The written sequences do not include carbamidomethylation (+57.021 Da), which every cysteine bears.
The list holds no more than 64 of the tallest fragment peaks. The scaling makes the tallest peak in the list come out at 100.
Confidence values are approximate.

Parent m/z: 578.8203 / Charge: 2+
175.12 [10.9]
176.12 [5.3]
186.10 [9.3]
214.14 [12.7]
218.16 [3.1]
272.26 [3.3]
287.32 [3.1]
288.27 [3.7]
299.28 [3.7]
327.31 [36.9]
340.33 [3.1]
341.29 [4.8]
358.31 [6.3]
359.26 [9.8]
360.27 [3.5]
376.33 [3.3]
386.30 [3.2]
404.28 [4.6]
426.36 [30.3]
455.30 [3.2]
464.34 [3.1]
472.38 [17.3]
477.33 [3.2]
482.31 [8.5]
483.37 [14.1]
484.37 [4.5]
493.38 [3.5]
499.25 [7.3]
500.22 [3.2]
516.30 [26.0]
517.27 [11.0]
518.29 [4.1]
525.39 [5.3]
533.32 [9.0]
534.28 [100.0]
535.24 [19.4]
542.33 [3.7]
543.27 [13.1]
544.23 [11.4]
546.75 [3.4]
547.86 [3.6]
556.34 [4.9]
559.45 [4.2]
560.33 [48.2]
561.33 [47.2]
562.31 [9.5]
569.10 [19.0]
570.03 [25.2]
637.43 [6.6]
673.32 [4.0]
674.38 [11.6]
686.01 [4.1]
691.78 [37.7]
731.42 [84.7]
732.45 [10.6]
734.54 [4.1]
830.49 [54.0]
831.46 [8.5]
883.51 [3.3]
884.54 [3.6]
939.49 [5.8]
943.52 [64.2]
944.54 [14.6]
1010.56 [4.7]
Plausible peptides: {"NVLVGDNNLAK": "toss-up, 50%", "NVLVGDNNIAK": "toss-up, 50%"}
Neutral mass: 1155.626 Da
Assignments under the best match:
175.12 [10.9] ?
176.12 [5.3] ?
186.10 [9.3] a2
214.14 [12.7] b2
218.16 [3.1] y2
272.26 [3.3] ?
287.32 [3.1] ?
288.27 [3.7] ?
299.28 [3.7] a3
327.31 [36.9] b3
340.33 [3.1] ?
341.29 [4.8] ?
358.31 [6.3] ?
359.26 [9.8] ?
360.27 [3.5] ?
376.33 [3.3] ?
386.30 [3.2] ?
404.28 [4.6] ?
426.36 [30.3] b4
455.30 [3.2] a5
464.34 [3.1] ?
472.38 [17.3] y9(2+)
477.33 [3.2] ?
482.31 [8.5] ?
483.37 [14.1] b5
484.37 [4.5] b5 isotope
493.38 [3.5] ?
499.25 [7.3] ?
500.22 [3.2] ?
516.30 [26.0] ?
517.27 [11.0] ?
518.29 [4.1] ?
525.39 [5.3] ?
533.32 [9.0] ?
534.28 [100.0] ?
535.24 [19.4] ?
542.33 [3.7] y5-NH3
543.27 [13.1] ?
544.23 [11.4] ?
546.75 [3.4] ?
547.86 [3.6] ?
556.34 [4.9] ?
559.45 [4.2] y5
560.33 [48.2] ?
561.33 [47.2] ?
562.31 [9.5] ?
569.10 [19.0] ?
570.03 [25.2] p-H2O(2+)
637.43 [6.6] ?
673.32 [4.0] ?
674.38 [11.6] y6
686.01 [4.1] ?
691.78 [37.7] ?
731.42 [84.7] y7
732.45 [10.6] y7 isotope
734.54 [4.1] ?
830.49 [54.0] y8
831.46 [8.5] y8 isotope
883.51 [3.3] ?
884.54 [3.6] ?
939.49 [5.8] b9
943.52 [64.2] y9
944.54 [14.6] y9 isotope
1010.56 [4.7] b10

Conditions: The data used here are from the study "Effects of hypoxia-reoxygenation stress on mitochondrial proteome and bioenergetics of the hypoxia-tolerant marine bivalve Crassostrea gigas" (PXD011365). Source organism: Magallana gigas. The sample: material: gill mitochondria; extract: phosphoprotein-enriched mitochondrial proteins. Protease used: trypsin. Precursor fragmentation: CID. Fragment masses are of low resolution, good to about 0.5 m/z.